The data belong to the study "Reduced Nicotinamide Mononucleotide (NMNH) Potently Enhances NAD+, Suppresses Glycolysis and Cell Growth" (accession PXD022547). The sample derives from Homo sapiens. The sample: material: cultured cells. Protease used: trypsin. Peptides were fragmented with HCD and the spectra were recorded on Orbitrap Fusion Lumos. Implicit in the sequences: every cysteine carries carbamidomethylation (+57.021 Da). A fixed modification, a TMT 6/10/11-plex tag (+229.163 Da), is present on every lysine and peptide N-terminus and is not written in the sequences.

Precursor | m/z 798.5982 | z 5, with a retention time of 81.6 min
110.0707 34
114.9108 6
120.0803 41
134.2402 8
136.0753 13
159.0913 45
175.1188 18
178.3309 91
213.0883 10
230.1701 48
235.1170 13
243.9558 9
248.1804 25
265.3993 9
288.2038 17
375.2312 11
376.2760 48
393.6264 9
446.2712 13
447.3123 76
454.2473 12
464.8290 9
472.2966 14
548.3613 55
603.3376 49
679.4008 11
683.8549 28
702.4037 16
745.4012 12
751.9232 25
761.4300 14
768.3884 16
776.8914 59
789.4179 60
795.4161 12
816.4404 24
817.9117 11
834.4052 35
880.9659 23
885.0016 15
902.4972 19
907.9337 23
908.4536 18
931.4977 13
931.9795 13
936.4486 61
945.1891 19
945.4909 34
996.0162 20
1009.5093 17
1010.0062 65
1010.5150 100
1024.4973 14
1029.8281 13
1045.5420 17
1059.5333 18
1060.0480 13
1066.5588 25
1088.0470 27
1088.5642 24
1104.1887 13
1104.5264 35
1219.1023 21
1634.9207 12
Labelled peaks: 376.2760 -> y1 +K; 447.3123 -> y2 +A; 548.3613 -> y3 +T; 679.4008 -> y4 +M; 683.8549 -> y10²⁺; 776.8914 -> y11²⁺ +W; 834.4052 -> y12²⁺ +D; 907.9337 -> y13²⁺ +F; 936.4486 -> y14²⁺ +G; 1029.8281 -> y22³⁺; 472.2966 -> b2 +EL; 603.3376 -> b3 +M; 789.4179 -> b4 +W; 902.4972 -> b5 +L; 751.9232 -> b8²⁺ +NEK; 816.4404 -> b9²⁺ +E; 880.9659 -> b10²⁺ +E; 945.4909 -> b11²⁺ +E; 1010.0062 -> b12²⁺ +E; 1059.5333 -> b13²⁺ +V; 1088.0470 -> b14²⁺ +G; 1219.1023 -> b16²⁺ +FD; 1104.1887 -> b23³⁺; 768.3884 -> y11-NH3²⁺; 120.0803 -> immonium F; 159.0913 -> immonium W; 230.1701 -> cleaved tag; 1010.5150 -> b12²⁺ M+1; 1104.5264 -> b23³⁺ M+1
Peptide: ELMWLNEKEEEEVGFDWSDRNTNMTAK (firm)
Monoisotopic mass: 3987.9591 Da | Precursor error: -1.1 ppm | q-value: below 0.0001 | Residues the ladder does not order: E1-L2, N6-K8, S18-N23